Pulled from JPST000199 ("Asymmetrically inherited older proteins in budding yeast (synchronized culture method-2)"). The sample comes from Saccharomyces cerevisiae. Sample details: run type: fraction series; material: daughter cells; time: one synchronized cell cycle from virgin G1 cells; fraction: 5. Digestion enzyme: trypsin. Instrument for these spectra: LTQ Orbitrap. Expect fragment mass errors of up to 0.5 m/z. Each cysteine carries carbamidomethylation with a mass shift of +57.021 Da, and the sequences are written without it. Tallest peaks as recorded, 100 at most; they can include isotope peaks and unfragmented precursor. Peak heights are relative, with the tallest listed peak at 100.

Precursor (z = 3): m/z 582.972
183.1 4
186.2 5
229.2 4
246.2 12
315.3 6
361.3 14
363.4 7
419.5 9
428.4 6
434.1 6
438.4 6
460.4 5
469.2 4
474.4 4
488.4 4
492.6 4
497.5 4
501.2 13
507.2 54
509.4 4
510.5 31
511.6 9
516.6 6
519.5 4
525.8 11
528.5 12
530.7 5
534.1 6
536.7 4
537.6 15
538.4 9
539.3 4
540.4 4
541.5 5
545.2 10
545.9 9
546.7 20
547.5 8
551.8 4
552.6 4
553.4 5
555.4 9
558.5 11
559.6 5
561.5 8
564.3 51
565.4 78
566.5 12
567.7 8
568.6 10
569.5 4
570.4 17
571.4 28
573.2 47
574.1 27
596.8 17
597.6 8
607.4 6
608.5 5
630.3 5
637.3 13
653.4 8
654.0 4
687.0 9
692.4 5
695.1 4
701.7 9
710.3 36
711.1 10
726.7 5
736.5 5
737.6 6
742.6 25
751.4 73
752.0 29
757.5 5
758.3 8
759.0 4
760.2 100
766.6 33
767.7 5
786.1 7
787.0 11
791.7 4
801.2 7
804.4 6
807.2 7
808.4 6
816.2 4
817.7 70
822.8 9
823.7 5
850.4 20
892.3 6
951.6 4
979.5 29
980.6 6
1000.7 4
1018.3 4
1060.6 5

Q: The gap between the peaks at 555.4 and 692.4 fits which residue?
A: They sit 137.0 apart, and that matches histidine (H) (residue mass 137.1).

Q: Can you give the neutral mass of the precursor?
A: In daltons, 1745.894, from (m/z − 1.00728) × 3.

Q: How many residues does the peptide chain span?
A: The peptide is 15 residues long.

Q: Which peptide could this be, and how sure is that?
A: IDVNIHAEEHTIEVK - 99%

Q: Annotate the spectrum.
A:
y(2): 246.2
y(7)^2: 428.4
y(4): 488.4
y(13)^3: 507.2
y(9)^2: 528.5
b(5): 555.4
y(10)^2: 596.8
y(11)^2: 653.4
b(12)^2: 687.0
b(6): 692.4
y(12)^2: 710.3
b(13)-H2O^2: 742.6
b(13)^2: 751.4
y(13)^2: 760.2
y(14)^2: 817.7
b(8): 892.3

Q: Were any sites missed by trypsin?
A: No site was missed.